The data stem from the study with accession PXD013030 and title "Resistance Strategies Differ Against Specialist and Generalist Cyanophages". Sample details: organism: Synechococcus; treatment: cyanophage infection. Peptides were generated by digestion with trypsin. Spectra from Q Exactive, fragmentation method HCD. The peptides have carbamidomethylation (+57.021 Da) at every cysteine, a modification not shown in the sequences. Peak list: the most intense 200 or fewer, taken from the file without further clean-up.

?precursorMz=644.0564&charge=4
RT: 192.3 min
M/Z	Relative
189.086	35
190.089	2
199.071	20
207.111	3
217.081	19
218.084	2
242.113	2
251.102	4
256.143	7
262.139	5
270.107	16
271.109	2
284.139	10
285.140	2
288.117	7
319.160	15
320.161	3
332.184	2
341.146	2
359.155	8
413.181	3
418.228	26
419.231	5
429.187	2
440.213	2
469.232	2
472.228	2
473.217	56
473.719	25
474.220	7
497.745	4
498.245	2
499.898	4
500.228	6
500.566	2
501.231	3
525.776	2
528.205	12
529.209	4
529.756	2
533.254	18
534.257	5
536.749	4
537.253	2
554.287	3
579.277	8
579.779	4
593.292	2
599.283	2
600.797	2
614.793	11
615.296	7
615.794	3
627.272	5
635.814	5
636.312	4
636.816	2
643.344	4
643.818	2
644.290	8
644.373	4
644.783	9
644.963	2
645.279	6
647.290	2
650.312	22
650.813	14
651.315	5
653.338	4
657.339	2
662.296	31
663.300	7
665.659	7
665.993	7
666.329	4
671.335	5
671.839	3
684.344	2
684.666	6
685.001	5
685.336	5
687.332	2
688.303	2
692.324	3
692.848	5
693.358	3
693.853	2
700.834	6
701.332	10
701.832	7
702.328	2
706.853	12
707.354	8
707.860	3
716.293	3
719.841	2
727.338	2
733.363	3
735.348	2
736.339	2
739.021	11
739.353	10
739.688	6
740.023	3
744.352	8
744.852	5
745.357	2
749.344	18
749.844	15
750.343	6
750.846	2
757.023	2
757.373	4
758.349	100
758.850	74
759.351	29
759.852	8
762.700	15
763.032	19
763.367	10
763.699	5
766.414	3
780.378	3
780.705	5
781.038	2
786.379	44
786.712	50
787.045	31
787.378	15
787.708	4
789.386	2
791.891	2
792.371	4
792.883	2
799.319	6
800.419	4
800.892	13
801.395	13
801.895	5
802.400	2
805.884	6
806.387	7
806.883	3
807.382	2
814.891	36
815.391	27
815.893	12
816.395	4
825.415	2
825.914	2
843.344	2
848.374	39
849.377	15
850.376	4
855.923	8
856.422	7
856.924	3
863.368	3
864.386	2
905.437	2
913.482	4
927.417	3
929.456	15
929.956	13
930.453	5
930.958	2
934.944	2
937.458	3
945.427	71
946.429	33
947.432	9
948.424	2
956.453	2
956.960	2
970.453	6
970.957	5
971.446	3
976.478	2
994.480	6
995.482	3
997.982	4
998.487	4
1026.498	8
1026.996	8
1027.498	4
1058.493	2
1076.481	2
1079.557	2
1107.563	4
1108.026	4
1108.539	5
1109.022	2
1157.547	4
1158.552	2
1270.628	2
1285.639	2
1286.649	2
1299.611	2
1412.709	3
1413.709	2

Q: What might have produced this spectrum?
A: DTAAYGHFGRPDLNLPWEDVGDK, probability 99%

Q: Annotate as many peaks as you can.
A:
| m/z | ion |
|---|---|
| 189.086 | a2 |
| 190.089 | a2 isotope |
| 199.071 | b2-H2O |
| 217.081 | b2 |
| 218.084 | b2 isotope |
| 256.143 | PW-CO internal |
| 262.139 | y2 |
| 270.107 | b3-H2O |
| 271.109 | b3-H2O isotope |
| 284.139 | PW internal |
| 285.140 | PW internal isotope |
| 288.117 | b3 |
| 319.160 | y3 |
| 320.161 | y3 isotope |
| 341.146 | b4-H2O |
| 359.155 | b4 |
| 413.181 | PWE internal |
| 418.228 | y4 |
| 419.231 | y4 isotope |
| 429.187 | AYGH internal |
| 440.213 | PDLN internal |
| 473.217 | y8^2+ |
| 473.719 | y8^2+ isotope |
| 474.220 | y8^2+ 2nd isotope |
| 528.205 | PWED internal |
| 529.209 | PWED internal isotope |
| 529.756 | y9^2+ |
| 533.254 | y5 |
| 534.257 | y5 isotope |
| 615.296 | y22^4+ |
| 627.272 | PWEDV internal |
| 662.296 | y6 |
| 663.300 | y6 isotope |
| 665.659 | y17^3+ |
| 665.993 | y17^3+ isotope |
| 666.329 | y17^3+ 2nd isotope |
| 684.666 | y18^3+ |
| 685.001 | y18^3+ isotope |
| 685.336 | y18^3+ 2nd isotope |
| 688.303 | a7 |
| 692.324 | b13-H2O^2+ |
| 700.834 | y12^2+ |
| 701.332 | b13^2+ |
| 701.832 | b13^2+ isotope |
| 702.328 | b13^2+ 2nd isotope |
| 716.293 | b7 |
| 739.021 | y19^3+ |
| 739.353 | y19^3+ isotope |
| 739.688 | y19^3+ 2nd isotope |
| 740.023 | y19^3+ 3rd isotope |
| 749.344 | b14-H2O^2+ |
| 749.844 | b14-H2O^2+ isotope |
| 750.343 | b14-H2O^2+ 2nd isotope |
| 750.846 | b14-H2O^2+ 3rd isotope |
| 758.349 | b14^2+ |
| 758.850 | b14^2+ isotope |
| 759.351 | b14^2+ 2nd isotope |
| 759.852 | b14^2+ 3rd isotope |
| 762.700 | y20^3+ |
| 763.032 | y20^3+ isotope |
| 763.367 | y20^3+ 2nd isotope |
| 763.699 | y20^3+ 3rd isotope |
| 786.379 | y21^3+ |
| 786.712 | y21^3+ isotope |
| 787.045 | y21^3+ 2nd isotope |
| 787.378 | y21^3+ 3rd isotope |
| 805.884 | b15-H2O^2+ |
| 806.387 | b15-H2O^2+ isotope |
| 806.883 | b15-H2O^2+ 2nd isotope |
| 807.382 | b15-H2O^2+ 3rd isotope |
| 814.891 | b15^2+ |
| 815.391 | b15^2+ isotope |
| 815.893 | b15^2+ 2nd isotope |
| 816.395 | b15^2+ 3rd isotope |
| 848.374 | y7 |
| 849.377 | y7 isotope |
| 850.376 | y7 2nd isotope |
| 855.923 | y15^2+ |
| 856.422 | y15^2+ isotope |
| 856.924 | y15^2+ 2nd isotope |
| 863.368 | b8 |
| 927.417 | y8-H2O |
| 929.456 | y16^2+ |
| 929.956 | y16^2+ isotope |
| 930.453 | y16^2+ 2nd isotope |
| 930.958 | y16^2+ 3rd isotope |
| 945.427 | y8 |
| 946.429 | y8 isotope |
| 947.432 | y8 2nd isotope |
| 956.453 | b17^2+ |
| 956.960 | b17^2+ isotope |
| 997.982 | y17^2+ |
| 998.487 | y17^2+ isotope |
| 1026.498 | y18^2+ |
| 1026.996 | y18^2+ isotope |
| 1027.498 | y18^2+ 2nd isotope |
| 1076.481 | b10 |
| 1108.026 | y19^2+ |
| 1285.639 | y11 |
| 1286.649 | y11 isotope |